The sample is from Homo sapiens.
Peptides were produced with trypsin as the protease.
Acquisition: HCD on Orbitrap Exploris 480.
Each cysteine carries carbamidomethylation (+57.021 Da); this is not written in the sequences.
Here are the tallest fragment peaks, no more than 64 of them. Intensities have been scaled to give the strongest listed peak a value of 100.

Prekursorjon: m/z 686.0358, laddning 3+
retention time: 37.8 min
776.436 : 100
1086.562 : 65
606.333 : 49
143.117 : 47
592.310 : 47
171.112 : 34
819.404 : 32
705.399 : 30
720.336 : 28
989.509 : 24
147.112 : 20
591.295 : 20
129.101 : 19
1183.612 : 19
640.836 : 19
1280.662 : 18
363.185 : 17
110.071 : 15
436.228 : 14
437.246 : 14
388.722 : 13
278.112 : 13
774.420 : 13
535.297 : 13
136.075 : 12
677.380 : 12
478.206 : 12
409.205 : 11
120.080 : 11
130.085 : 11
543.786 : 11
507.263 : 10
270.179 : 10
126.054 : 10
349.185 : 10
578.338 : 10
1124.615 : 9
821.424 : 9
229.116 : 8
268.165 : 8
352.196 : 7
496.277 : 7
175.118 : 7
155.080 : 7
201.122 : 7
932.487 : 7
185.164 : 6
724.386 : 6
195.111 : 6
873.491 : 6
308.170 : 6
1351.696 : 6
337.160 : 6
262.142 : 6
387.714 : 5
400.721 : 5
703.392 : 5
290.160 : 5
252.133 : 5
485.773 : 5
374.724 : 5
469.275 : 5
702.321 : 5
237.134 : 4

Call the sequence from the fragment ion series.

The neutral mass of the precursor (m/z 686.0358, 3+) is 2055.086 Da.

With water plus a proton (19.018) as the starting point, the y ladder from the C-terminus reads:
y1 147.112: +128.094 = K
y3 363.185: +216.073 = a gap that may be D + T, or E + S (this step gives no order)
y4 478.206: +115.021 = D
y5 591.295: +113.089 = L/I
y6 720.336: +129.041 = E
y7 819.404: +99.068 = V
y8 932.487: +113.083 = L/I
y9 989.509: +57.022 = G
y10 1086.562: +97.053 = P
y11 1183.612: +97.050 = P
y12 1280.662: +97.050 = P
y13 1351.696: +71.034 = A
From the last y ion to the intact peptide (MH+): 704.40 = residues left unassigned

b ions, from the N-terminus, starting at a proton (1.007):
b2 171.112: +170.105 = a gap that may be A + V, or G + L/I (this step gives no order)
b3 270.179: +99.067 = V
b5 469.275: +199.096 = a gap that may be A + Q (this step gives no order)
b6 606.333: +137.058 = H
b7 705.399: +99.066 = V
b8 776.436: +71.037 = A
b9 873.491: +97.055 = P
b 1124.615: +251.124 = residues left unassigned

Together the steps give [170.105]V[199.096]HVAPPPGLVELD[216.073]K, with each open stretch written as its mass. Any L could be I.

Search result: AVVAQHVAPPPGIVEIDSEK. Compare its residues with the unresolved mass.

AV weighs 170.106, for the gap of 170.105.
AQ weighs 199.096, for the gap of 199.096.
SE weighs 216.075, for the gap of 216.073.
The whole peptide comes to 2055.100 Da, against 2055.086 measured.

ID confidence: secure
Peak identities: 776.436 [b8+] | 1086.562 [y10+] | 606.333 [b6+] | 143.117 [a2+] | 592.310 [y11++] | 171.112 [b2+] | 819.404 [y7+] | 705.399 [b7+] | 720.336 [y6+] | 989.509 [y9+] | 147.112 [y1+] | 591.295 [y5+] | 129.101 [y1-H2O+] | 1183.612 [y11+] | 640.836 [y12++] | 1280.662 [y12+] | 363.185 [y3+] | 110.071 [immonium H] | 436.228 [int. VAQH] | 437.246 [b9++] | 388.722 [b8++] | 478.206 [y4+] | 130.085 [y1-NH3+] | 543.786 [y10++] | 270.179 [b3+] | 349.185 [int. PPPG] | 578.338 [a6+] | 1124.615 [b12+] | 229.116 [int. VE] | 268.165 [int. VAP] | 496.277 [int. PGIVE] | 155.080 [int. PG] | 201.122 [int. VE-CO] | 932.487 [y8+] | 195.111 [int. PP] | 873.491 [b9+] | 308.170 [int. HVA] | 1351.696 [y13+] | 337.160 [int. AQH] | 252.133 [int. PPG] | 485.773 [b10++] | 469.275 [b5+] | 702.321 [y6-H2O+] | 237.134 [int. HV]